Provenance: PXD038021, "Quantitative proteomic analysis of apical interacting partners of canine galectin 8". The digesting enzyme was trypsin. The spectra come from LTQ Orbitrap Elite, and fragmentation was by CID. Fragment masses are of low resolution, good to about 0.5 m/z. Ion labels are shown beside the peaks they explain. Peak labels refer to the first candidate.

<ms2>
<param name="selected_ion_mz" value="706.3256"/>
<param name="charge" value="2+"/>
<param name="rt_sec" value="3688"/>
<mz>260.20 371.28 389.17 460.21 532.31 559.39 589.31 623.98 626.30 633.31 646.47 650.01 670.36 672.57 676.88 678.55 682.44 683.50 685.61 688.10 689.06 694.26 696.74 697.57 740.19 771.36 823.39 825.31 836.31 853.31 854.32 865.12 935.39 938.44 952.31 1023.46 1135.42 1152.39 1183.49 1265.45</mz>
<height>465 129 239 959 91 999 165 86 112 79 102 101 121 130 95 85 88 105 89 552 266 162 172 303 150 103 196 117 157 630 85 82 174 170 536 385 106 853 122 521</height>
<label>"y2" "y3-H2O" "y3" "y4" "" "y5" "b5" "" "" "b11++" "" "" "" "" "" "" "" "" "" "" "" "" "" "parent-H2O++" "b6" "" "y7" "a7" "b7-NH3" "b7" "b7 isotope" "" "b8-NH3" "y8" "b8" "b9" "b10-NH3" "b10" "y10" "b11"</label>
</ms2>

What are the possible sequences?
DLNMDC[+47.9847]IVAEIK
Est. probability: 90%
Alternatives: none

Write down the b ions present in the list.
b5, b6, b7, b8, b9, b10 and b11.

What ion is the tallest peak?
m/z 559.39 is due to y5, that is, the last 5 residues (VAEIK), charge 1+.

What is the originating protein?
Keratin 83 (KRT83, A0A8C0Z1E2), residues 273 to 284; the same sequence is also encoded elsewhere (other genes: 2).